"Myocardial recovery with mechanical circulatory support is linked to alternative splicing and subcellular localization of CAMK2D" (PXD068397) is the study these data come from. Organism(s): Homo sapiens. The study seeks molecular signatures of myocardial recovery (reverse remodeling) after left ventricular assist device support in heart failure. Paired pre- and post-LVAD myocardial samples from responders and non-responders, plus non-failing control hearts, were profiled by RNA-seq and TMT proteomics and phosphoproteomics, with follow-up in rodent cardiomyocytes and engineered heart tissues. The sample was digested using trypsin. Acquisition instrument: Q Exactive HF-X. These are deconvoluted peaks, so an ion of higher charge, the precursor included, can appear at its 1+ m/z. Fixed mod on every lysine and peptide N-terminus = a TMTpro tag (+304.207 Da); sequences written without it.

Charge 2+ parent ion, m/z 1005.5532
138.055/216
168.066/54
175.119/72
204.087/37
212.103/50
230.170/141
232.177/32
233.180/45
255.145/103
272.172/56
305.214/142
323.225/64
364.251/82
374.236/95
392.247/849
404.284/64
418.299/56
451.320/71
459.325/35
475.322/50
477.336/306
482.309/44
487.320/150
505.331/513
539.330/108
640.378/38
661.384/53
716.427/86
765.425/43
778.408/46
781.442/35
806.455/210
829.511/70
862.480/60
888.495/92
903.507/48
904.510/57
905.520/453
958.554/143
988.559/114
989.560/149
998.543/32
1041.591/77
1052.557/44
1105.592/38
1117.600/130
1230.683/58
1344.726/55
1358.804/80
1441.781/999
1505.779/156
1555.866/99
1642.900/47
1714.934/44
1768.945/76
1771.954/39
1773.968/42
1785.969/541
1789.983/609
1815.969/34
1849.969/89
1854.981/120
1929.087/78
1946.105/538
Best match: SIPNLEM(+15.99)PPATGPLPR
Probability correct: 0.99
Other candidates: n/a
Modified residues: oxidation on M7
Chemical formula: C83[13C]7H149N21[15N]2O26S
Calculated monoisotopic mass: 2009.0940 Da
Intensity explained: 54%
Taxon: Homo sapiens
Order not shown by the fragments: P3-N4, P8-A10, P13-L14
Ions assigned:
mz,ion
175.119,y1
255.145,y2-NH3
272.172,y2
305.214,cleaved tag
364.251,a1
392.247,b1
477.336,a2
482.309,y4
487.320,b2-H2O
505.331,b2
539.330,y5
640.378,y6
716.427,b4
829.511,b5
888.495,y9-NH3
905.520,y9
958.554,b6
988.559,y10-CH4SO
1041.591,b7-CH4SO
1052.557,y10
1105.592,b7
1117.600,y11-CH4SO
1230.683,y12-CH4SO
1344.726,y13-CH4SO
1441.781,y14-CH4SO
1505.779,y14